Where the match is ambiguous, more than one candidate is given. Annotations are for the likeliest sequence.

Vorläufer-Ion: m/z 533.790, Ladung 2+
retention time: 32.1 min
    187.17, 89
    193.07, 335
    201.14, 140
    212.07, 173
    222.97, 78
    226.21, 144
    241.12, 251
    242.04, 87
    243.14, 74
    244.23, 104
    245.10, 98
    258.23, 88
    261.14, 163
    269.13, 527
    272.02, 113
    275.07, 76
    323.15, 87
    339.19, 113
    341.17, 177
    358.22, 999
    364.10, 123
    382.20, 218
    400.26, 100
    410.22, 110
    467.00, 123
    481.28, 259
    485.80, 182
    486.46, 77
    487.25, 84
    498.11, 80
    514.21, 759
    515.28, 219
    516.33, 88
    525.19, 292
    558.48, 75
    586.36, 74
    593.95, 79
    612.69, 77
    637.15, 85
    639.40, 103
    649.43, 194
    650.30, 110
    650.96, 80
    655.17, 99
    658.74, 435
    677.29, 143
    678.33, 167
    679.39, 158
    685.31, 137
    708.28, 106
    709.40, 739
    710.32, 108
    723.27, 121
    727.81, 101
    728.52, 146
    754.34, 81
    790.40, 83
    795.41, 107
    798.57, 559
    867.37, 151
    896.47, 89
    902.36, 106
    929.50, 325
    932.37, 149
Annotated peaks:
y2	261.14
y3	358.22
y5	586.36
y6	685.31
y7	798.57
y8	929.50
b2	269.13
b3	382.20
b4	481.28
b6	709.40
y3-NH3	341.17
b3-H2O	364.10
a2	241.12
b6 isotope	710.32
Interpretation: HMLVLDPNK (0.99)
Modified residues: none; Monoisotopic mass: 1065.5641 Da; Bond coverage: 6 of 8; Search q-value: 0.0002; Protein match: Serine/threonine-protein kinase SIK3 (Sik3, Q6P4S6); Species: Mus musculus; Precursor neutral mass: 1065.565 Da; Order taken from the database: L5-D6, N8-K9

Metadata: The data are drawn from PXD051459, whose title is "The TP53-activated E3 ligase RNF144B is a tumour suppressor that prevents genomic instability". Sample source (organism): Mus musculus. The sample: material: oncogene-expressing (E1A, HRas G12V) mouse embryonic fibroblasts; genotype: Rnf144b knockdown (shRNA); medium: DMEM with 10% FBS. The proteins had been digested by trypsin. MS instrument: Orbitrap Eclipse | fragmentation: HCD. Fragment tolerance: 0.5 m/z.